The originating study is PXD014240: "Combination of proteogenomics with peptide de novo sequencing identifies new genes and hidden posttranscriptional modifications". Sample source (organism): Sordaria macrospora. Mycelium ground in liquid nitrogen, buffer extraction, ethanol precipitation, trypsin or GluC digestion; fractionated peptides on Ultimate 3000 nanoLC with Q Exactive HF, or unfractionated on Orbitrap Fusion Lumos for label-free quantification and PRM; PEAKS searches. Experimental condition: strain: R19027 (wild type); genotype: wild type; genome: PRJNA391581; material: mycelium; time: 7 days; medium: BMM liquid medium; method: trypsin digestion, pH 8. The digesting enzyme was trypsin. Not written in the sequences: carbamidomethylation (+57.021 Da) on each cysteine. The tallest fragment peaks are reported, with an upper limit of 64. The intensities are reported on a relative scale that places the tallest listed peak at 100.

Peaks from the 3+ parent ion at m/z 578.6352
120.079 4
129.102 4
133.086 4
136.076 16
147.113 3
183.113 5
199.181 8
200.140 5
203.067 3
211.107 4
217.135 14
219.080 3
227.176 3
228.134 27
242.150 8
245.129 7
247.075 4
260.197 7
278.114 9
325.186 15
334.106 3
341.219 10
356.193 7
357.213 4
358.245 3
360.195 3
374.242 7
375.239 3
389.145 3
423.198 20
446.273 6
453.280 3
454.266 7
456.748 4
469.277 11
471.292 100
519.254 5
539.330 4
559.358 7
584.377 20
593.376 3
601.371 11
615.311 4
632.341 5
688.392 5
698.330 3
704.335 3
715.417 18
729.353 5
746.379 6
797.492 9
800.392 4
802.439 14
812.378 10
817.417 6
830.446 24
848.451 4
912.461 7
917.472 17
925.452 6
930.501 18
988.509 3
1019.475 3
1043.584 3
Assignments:
y1-H2O	129.10
Imm-Y	136.08
y1	147.11
a2	200.14
SD internal	203.07
b2-NH3	211.11
DM-CO internal	219.08
b2	228.13
LQ internal	242.15
DM internal	247.08
y2	260.20
YN internal	278.11
LPN internal	325.19
SDM internal	334.11
b3	341.22
NLQ internal	356.19
y3-NH3	357.21
y3	374.24
y4-H2O	453.28
y4-NH3	454.27
b4	469.28
y4	471.29
NLQY internal	519.25
y5	584.38
b5-NH3	615.31
b5	632.34
y6	715.42
b6-NH3	729.35
b6	746.38
b7-NH3	800.39
b7	817.42
y7	830.45
y8	917.47
y9	988.51
b9	1019.48
Call: INLQYNASDMLPNLK
Match confidence: confident
Mods: none | Calculated monoisotopic mass: 1732.8818 Da | Error: +1.1 ppm | Explained intensity: 66% | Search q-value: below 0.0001 | Protein match: Histone acetyltransferase type B catalytic subunit (SMACR_08892, A0A8S9A613) | Protein positions: 56-70 | Organism: Sordaria macrospora | Order taken from the database: I1-N2
Probably mixed in: KPYVLPVPFMNVLNGGSHAGGR (4+), giving b5 601.37, y8 698.33, b7 797.49, y9 812.38